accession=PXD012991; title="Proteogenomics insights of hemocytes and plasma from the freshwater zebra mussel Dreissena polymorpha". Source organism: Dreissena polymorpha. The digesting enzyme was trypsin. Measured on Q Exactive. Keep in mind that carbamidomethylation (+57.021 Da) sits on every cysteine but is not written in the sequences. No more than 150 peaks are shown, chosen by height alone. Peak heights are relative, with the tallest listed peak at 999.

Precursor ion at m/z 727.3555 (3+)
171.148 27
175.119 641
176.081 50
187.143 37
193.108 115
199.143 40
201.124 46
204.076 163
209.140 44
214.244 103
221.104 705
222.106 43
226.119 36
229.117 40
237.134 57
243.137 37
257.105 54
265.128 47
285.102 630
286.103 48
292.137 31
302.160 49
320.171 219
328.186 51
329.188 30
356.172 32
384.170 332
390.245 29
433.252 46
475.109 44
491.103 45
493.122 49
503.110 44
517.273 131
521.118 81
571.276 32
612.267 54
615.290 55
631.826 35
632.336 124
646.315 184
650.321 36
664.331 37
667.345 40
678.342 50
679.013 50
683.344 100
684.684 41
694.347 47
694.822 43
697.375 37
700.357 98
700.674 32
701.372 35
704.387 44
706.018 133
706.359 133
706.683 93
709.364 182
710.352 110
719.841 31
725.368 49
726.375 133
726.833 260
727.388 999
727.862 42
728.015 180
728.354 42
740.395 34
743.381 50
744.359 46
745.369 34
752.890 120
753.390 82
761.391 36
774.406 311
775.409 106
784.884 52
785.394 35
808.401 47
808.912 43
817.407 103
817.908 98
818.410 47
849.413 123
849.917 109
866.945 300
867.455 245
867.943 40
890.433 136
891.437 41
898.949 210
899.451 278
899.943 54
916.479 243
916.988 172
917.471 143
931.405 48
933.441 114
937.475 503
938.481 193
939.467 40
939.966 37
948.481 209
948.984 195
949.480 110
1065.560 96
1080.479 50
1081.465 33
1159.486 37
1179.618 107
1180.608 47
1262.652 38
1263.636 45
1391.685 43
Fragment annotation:
171.148,int VV-28
175.119,y1
199.143,int VV
201.124,int VE-28
209.140,int HV-28
221.104,b2-64
222.106,b2-64 M+1
229.117,int VE
237.134,int HV
257.105,a2
285.102,b2
286.103,b2 M+1
320.171,b3-64
328.186,int VVE
356.172,a3
384.170,b3
517.273,y4
646.315,y5
678.342,y16^3
694.822,b11-18^2
697.375,a6
706.018,p-64^3
719.841,y11-17^2
725.368,b6
752.890,y12-64^2
753.390,y12-64^2 M+1
774.406,y6
775.409,y6 M+1
784.884,y12^2
817.407,y13-64^2
817.908,y13-64^2 M+1
818.410,y13-64^2 M+2
849.413,y13^2
849.917,y13^2 M+1
866.945,y14-64^2
890.433,y14-17^2
898.949,y14^2
899.451,y14^2 M+1
916.479,y15-64^2
916.988,y15-64^2 M+1
937.475,y7
938.481,y7 M+1
939.467,y15-18^2
939.966,y15-18^2 M+1
948.481,y15^2
948.984,y15^2 M+1
949.480,y15^2 M+2
1065.560,y8
1179.618,y9
1262.652,y10-64
1391.685,y11-64
First choice: M(+15.99)HVVEIEM(+15.99)NKYKENLDR, 99%
Formula: C92H150N26O31S2
Theoretical neutral mass: 2179.0402 Da
Mass error: +2.1 ppm
Share of listed intensity explained: 59%
Residues whose order the peaks leave open: E7-M8, N14-D16